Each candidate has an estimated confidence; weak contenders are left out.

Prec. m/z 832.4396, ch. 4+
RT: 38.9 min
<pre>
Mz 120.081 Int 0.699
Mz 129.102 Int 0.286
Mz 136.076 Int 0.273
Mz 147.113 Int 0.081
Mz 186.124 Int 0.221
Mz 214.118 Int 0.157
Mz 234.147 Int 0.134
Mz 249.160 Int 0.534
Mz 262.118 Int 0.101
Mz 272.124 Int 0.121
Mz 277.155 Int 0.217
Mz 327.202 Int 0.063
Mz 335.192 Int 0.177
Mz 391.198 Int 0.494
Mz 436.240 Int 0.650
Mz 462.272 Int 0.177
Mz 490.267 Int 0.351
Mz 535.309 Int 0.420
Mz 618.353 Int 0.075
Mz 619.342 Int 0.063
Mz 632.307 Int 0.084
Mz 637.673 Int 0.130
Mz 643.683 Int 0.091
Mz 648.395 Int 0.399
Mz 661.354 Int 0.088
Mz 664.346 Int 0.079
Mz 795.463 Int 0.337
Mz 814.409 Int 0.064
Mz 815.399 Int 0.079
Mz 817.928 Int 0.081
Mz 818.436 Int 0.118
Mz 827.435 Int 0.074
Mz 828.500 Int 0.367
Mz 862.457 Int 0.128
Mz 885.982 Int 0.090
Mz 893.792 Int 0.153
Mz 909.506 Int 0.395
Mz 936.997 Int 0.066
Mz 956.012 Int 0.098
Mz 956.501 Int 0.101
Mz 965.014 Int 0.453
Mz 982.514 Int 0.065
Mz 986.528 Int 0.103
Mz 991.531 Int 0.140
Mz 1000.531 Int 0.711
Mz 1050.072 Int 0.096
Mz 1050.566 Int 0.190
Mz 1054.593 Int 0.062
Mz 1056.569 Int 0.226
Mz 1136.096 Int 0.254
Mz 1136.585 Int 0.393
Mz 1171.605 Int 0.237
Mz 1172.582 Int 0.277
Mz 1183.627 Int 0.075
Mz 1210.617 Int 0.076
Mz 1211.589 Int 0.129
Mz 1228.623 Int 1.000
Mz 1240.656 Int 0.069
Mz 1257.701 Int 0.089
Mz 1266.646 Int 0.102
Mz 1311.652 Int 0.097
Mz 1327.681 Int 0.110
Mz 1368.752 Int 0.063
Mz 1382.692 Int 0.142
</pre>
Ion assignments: 147.113 (y1 +K), 234.147 (y2 +S), 335.192 (y3 +T), 436.240 (y4 +T), 535.309 (y5 +V), 648.395 (y6 +L), 795.463 (y7 +F), 909.506 (y8 +N), 1056.569 (y9 +F), 1171.605 (y10 +D), 1228.623 (y11 +G), 1327.681 (y12 +V), 664.346 (y12(2+)), 277.155 (b2 +YI), 391.198 (b3 +N), 490.267 (b4 +V), 618.353 (b5 +K), 828.500 (b7 +PL), 1054.593 (b9 +PE), 1183.627 (b10 +E), 1240.656 (b11 +G), 1368.752 (b12 +K), 885.982 (b16(2+)), 965.014 (b18(2+) +TG), 643.683 (b18(3+)), 1000.531 (b19(2+) +A), 1050.072 (b20(2+) +V), 1136.096 (b22(2+) +GD), 1266.646 (b24(2+) +FN), 893.792 (b25(3+) +F), 129.102 (y1-H2O), 1210.617 (y11-H2O), 1211.589 (y11-NH3), 956.012 (b18-H2O(2+)), 956.501 (b18-NH3(2+)), 991.531 (b19-H2O(2+)), 249.160 (a2), 462.272 (a4), 186.124 (GK internal), 214.118 (NV internal), 262.118 (FN internal), 272.124 (VGD internal), 327.202 (INV internal), 120.081 (imm(F)), 136.076 (imm(Y)), 1050.566 (b20(2+) M+1)
Sequence: YINVKPLPEEGKPASFTGAVGDFNFLVTTSK (0.99)
Modifications: none
Molecular formula: C154H236N36O46
Calculated mass: 3325.7234 Da
Precursor mass error: +1.8 ppm
Cleavages seen: 23 of 30
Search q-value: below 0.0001
Protein: Aerotolerance-related exported protein (Celly_1145, F0RFM5)
Protein positions: 269-299
Residues the ladder does not order: Y1-I2, P6-L7, P8-E9, P13-F16, T17-G18

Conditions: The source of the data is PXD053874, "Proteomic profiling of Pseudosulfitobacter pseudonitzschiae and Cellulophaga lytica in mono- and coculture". Species in the dataset: Cellulophaga lytica and Pseudosulfitobacter pseudonitzschiae. Experimental condition: material: cells from agar colonies; medium: RMAR agar (1.2% agar). The digest was prepared with trypsin. Fragmentation by HCD; spectra measured on Orbitrap Exploris 480.